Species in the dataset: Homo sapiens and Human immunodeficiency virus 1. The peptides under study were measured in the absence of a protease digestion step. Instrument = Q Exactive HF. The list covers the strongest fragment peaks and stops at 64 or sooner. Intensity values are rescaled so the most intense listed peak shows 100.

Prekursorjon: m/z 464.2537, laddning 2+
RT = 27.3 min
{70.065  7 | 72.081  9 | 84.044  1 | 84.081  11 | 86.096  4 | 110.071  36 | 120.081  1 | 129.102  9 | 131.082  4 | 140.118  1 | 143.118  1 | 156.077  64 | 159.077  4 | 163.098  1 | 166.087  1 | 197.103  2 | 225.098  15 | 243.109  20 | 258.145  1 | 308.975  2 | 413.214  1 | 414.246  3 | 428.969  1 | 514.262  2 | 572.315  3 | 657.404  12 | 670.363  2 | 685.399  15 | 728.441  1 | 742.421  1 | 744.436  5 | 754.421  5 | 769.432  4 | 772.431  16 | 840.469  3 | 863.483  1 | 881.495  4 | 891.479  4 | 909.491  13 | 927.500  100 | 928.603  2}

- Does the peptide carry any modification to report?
  None to report.

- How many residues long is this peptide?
  9 residues long.

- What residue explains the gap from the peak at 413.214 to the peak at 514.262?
  Observed 101.048, residue mass 101.048, matched to threonine (T).

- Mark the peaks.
  72.081 Imm-V, 86.096 Imm-L/I, 110.071 Imm-H, 131.082 a2, 156.077 y1, 159.077 b2, 225.098 y2-18, 243.109 y2, 258.145 b3, 413.214 y4, 414.246 b4, 514.262 y5, 572.315 b6, 657.404 a7, 670.363 y6, 685.399 b7, 744.436 a8, 754.421 b8-18, 769.432 y7, 772.431 b8, 840.469 y8, 927.500 precursor

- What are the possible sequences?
  1. SAVRTGISH 99%

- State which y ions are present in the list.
  y1, y2, y4, y5, y6, y7 and y8.